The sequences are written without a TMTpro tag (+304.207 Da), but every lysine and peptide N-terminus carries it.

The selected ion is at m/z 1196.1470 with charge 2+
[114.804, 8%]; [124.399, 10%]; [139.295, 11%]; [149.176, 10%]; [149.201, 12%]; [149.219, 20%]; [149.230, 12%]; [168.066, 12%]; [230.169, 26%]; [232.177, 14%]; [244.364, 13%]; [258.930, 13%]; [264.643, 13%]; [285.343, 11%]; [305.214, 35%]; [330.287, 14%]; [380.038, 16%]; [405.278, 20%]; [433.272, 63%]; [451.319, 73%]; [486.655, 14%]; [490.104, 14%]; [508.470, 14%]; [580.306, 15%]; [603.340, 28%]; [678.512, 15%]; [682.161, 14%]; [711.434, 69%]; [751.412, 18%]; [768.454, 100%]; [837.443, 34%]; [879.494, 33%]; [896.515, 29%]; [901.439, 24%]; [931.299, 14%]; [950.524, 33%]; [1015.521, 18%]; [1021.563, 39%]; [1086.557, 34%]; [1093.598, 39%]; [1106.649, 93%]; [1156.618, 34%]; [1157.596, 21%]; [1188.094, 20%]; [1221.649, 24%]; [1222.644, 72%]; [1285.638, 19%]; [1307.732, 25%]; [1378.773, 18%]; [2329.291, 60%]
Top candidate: QM[Oxidation]SFSLAAEPIQGPYK - confident
Modified residues: oxidation on M2 | Precursor mass error: -0.3 ppm | Share of listed intensity explained: 51% | Cleavages seen: 8 of 15 | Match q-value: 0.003 | Order not shown by the fragments: S3-S5, L6-E9, P10-I11, P14-Y15
Explained peaks:
- cleaved tag, 305.214
- a1, 405.278
- b1, 433.272
- y1, 451.319
- b2, 580.306
- b3-CH4SO, 603.340
- y3, 711.434
- y4, 768.454
- b5-CH4SO, 837.443
- y5-NH3, 879.494
- y5, 896.515
- b5, 901.439
- b6-CH4SO, 950.524
- b7-CH4SO, 1021.563
- y7, 1106.649
- b9, 1285.638

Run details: The analysed material came from Mus musculus. Sample conditions: strain: C57BL/6J; genotype: wild type; mixed in run: ages 6, 15, 24 and 30 months. Proteins were digested with trypsin. Tandem mass spectra were obtained on Orbitrap Fusion Lumos.